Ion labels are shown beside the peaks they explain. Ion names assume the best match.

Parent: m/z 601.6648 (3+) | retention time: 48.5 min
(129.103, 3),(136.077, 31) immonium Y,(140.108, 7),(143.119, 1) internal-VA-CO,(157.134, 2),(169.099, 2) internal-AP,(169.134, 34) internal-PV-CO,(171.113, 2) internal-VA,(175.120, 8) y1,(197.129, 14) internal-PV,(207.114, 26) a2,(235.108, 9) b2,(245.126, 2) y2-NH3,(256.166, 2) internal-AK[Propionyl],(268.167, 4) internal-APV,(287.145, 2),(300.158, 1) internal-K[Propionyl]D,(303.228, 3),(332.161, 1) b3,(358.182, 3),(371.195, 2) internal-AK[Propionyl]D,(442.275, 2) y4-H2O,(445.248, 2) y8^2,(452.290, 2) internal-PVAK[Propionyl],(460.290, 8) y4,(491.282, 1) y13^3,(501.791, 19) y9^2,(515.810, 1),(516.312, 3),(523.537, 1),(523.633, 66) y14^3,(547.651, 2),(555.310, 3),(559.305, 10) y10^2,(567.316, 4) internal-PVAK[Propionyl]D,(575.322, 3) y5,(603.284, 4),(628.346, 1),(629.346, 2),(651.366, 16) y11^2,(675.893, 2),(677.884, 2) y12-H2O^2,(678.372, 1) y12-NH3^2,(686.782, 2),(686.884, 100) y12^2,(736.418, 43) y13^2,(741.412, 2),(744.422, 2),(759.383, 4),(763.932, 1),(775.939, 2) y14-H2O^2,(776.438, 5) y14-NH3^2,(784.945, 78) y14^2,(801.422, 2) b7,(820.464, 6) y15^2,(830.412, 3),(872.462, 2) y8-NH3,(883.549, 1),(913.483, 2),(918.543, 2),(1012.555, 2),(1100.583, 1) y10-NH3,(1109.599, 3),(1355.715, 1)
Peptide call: YAPVAK[Propionyl]DLASRDVVSR [probable]
Modifications: propionylation on K6
Formula: C79H131N23O25
Monoisotopic mass: 1801.9686 Da
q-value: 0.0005
Organism: Homo sapiens
Observed mass: 1801.973 Da
Stretches of unproven order: A9-R11, V13-S15

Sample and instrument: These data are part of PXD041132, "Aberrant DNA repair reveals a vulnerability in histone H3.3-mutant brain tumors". The sample under study is from Homo sapiens. Conditions of this sample: strain: U2OS; material: cells (histone gel bands from total extract). Proteolytic enzyme: trypsin. Fragment spectra were generated by HCD and measured on Q Exactive HF.